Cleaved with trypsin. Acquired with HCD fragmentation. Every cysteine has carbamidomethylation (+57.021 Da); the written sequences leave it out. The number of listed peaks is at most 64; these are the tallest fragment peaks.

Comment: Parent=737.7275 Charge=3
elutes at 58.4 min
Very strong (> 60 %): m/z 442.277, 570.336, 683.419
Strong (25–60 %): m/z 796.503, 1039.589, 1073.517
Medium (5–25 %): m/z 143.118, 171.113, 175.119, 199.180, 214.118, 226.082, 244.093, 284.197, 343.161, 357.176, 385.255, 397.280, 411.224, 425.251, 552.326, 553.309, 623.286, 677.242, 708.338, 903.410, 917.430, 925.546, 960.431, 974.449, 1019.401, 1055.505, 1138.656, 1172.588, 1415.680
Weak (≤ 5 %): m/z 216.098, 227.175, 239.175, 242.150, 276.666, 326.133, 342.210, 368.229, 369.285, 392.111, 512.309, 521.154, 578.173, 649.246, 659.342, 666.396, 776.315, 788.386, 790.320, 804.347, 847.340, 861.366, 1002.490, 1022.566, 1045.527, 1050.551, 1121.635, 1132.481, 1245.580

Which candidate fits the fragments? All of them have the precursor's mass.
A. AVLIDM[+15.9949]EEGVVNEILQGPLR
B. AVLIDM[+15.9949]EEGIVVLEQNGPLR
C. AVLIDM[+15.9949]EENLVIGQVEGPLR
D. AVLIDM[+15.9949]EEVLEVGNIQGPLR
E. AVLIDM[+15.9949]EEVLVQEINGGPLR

A. Per candidate, the matched b and y ions number 21 for A, 11 for B, 10 for C, 13 for D and 10 for E.

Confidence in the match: confident
Labelled peaks: 143.118 is a_2, 171.113 is b_2, 175.119 is y_1, 199.180 is int. LI-CO, 214.118 is int. VN, 216.098 is int. NE-CO, 226.082 is int. NE-H2O, 227.175 is int. LI, 242.150 is int. LQ, 244.093 is int. NE, 284.197 is b_3, 342.210 is y_6++, 343.161 is int. VNE, 357.176 is int. NEI, 368.229 is y_3-NH3, 369.285 is a_4, 385.255 is y_3, 392.111 is int. DM[+15.9949]E, 397.280 is b_4, 425.251 is y_4-NH3, 442.277 is y_4, 512.309 is b_5, 521.154 is int. DM[+15.9949]EE, 553.309 is y_5-NH3, 570.336 is y_5, 659.342 is b_6, 666.396 is y_6-NH3, 683.419 is y_6, 788.386 is b_7, 796.503 is y_7, 917.430 is b_8, 925.546 is y_8, 974.449 is b_9, 1022.566 is y_9-NH3, 1039.589 is y_9, 1045.527 is a_10, 1055.505 is b_10-H2O, 1073.517 is b_10, 1121.635 is y_10-NH3, 1138.656 is y_10, 1172.588 is b_11, 1415.680 is b_13